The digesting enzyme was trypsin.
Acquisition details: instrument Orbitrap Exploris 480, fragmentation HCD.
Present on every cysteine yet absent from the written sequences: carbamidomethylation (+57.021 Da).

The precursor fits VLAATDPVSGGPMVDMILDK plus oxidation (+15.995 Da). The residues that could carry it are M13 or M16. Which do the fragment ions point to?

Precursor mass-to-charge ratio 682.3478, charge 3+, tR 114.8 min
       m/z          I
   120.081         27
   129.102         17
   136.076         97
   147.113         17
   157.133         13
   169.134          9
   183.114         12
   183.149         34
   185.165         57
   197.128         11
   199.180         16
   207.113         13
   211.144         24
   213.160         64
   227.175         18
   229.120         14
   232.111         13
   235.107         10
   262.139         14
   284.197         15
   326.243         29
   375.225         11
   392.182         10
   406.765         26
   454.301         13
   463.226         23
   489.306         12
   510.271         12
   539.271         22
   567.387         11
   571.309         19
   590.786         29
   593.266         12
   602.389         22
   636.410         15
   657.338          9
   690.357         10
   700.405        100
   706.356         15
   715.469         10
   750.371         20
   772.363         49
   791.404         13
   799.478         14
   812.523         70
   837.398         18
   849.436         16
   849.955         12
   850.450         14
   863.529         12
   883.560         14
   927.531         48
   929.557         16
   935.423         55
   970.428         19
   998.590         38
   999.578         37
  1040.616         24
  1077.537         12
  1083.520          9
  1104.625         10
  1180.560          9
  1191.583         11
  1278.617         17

The modification resides on M16; written in full, VLAATDPVSGGPMVDM(ox)ILDK. Ion(s) y6 at 750.371 and y7 at 849.436: match for M16, no match for M13.

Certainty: high, 99%
Peak annotations: y1-H2O = 129.10; y1 = 147.11; a2 = 185.17; b2 = 213.16; y2 = 262.14; b3 = 284.20; y3 = 375.23; y9++ = 539.27; b6 = 571.31; y6 = 750.37; y16-NH3++ = 837.40; y7 = 849.44; y9 = 1077.54; y11 = 1191.58; y12 = 1278.62